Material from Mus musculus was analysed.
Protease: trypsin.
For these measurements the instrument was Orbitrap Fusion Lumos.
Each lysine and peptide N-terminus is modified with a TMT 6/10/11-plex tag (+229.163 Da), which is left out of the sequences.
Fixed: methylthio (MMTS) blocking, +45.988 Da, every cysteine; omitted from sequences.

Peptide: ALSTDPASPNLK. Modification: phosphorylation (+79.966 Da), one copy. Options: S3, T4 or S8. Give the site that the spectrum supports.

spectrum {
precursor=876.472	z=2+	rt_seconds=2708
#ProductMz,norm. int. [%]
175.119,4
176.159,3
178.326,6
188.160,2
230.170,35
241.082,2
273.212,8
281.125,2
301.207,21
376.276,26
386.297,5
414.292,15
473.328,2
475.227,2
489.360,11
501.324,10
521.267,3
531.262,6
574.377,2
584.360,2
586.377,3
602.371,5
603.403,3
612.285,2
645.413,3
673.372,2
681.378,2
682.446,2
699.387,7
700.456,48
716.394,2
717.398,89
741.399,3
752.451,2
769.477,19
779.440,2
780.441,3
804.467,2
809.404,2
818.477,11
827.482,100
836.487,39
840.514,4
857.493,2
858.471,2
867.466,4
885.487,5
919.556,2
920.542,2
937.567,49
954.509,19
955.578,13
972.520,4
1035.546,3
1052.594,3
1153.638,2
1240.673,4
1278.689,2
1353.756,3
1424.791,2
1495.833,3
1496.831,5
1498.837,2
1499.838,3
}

Assigned site S8: ALSTDPAS[Phospho]PNLK. Localization to S8 is in line with b4 at 602.371, b5 at 717.398 and b7 at 885.487; localization to T4 is not. The site that agrees with b3 at 501.324, b4 at 602.371 and b5 at 717.398 is S8 and not S3.

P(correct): 99%
Assigned peaks:
m/z 827.482: precursor-H3PO4++
m/z 717.398: b5
m/z 937.567: y7-H3PO4
m/z 700.456: y4
m/z 230.170: intact tag
m/z 376.276: y1
m/z 301.207: b1
m/z 954.509: b8-H3PO4
m/z 769.477: y5-H3PO4
m/z 414.292: b2
m/z 489.360: y2
m/z 501.324: b3
m/z 273.212: a1
m/z 699.387: b5-H2O
m/z 386.297: a2
m/z 602.371: b4
m/z 885.487: b7
m/z 1240.673: y10-H3PO4
m/z 840.514: y6-H3PO4
m/z 1353.756: y11-H3PO4
m/z 1035.546: y7
m/z 1052.594: y8-H3PO4
m/z 603.403: y3
m/z 586.377: y3-NH3
m/z 1278.689: b11-H3PO4
m/z 473.328: a3
m/z 1153.638: y9-H3PO4
m/z 574.377: a4
m/z 857.493: a7
m/z 682.446: y4-H2O
m/z 584.360: b4-H2O